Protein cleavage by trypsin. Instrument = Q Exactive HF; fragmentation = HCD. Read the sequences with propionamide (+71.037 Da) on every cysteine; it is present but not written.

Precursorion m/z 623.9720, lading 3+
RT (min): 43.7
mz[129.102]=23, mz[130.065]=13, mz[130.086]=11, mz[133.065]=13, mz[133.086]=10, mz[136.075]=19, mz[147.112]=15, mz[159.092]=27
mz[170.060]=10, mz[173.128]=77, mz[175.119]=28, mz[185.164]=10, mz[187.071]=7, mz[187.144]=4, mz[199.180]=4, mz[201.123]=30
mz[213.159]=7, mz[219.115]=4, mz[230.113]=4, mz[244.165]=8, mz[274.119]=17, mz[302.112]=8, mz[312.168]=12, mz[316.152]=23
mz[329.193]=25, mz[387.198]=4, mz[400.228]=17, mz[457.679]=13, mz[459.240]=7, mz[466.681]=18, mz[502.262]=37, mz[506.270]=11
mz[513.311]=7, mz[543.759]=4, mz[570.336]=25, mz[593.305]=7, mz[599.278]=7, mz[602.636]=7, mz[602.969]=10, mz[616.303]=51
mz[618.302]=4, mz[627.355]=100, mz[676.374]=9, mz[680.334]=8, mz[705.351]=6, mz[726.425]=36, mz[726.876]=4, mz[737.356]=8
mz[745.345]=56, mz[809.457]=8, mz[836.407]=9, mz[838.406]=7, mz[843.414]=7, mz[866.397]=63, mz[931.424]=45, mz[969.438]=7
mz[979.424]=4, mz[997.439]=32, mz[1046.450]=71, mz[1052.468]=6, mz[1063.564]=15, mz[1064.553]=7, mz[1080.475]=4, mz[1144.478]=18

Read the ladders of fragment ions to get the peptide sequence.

The precursor has m/z 623.9720 and charge 3+, which gives a neutral mass of 1868.894 Da.

The y ions, taken from the C-terminus, build up from water plus a proton (19.018):
y1 175.119: +156.101 = R
y3 329.193: +154.074 = a gap (could be G + P, in either order)
y4 400.228: +71.035 = A
y5 513.311: +113.083 = L/I
y6 570.336: +57.025 = G
y7 627.355: +57.019 = G
y8 726.425: +99.070 = V
The last y ion falls 1143.48 short of MH+, which corresponds to a stretch of undetermined residues

Here is the b series, read from the N-terminus and starting from a proton (1.007):
b(n) 506.270: +505.263 = a stretch of undetermined residues
b(n) 593.305: +87.035 = S
b(n) 680.334: +87.029 = S
b(n) 737.356: +57.022 = G
b(n) 866.397: +129.041 = E
b(n) 997.439: +131.042 = M
b(n) 1144.478: +147.039 = M(+15.99)

Sequence with mass gaps: [505.263]SSGEMM(ox)VGGLA[154.074]R. L is written for L/I.

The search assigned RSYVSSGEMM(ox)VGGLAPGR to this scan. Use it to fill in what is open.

505.263: RSYV, 505.265 by calculation
154.074: PG, 154.074 by calculation
Peptide mass: 1868.887 Da (calculated).

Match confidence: firm, 98%
Assignments: 136.075 immonium Y, 175.119 y1+, 312.168 y3-NH3+, 329.193 y3+, 400.228 y4+, 506.270 b4+, 513.311 y5+, 570.336 y6+, 593.305 b5+, 602.636 precursor-CH4SO+++, 602.969 precursor-CH4SO+++ 13C, 627.355 y7+, 680.334 b6+, 726.425 y8+, 737.356 b7+, 809.457 y9-CH4SO+, 838.406 a8+, 866.397 b8+, 969.438 a9+, 979.424 b9-H2O+, 997.439 b9+, 1080.475 b10-CH4SO+, 1144.478 b10+
Probably co-isolated: SLDWENPTER/2 at m/z 623.79, with 201.123 b2+, 316.152 b3+, 502.262 y4+, 616.303 y5+, 745.345 y6+, 931.424 y7+, 1046.450 y8+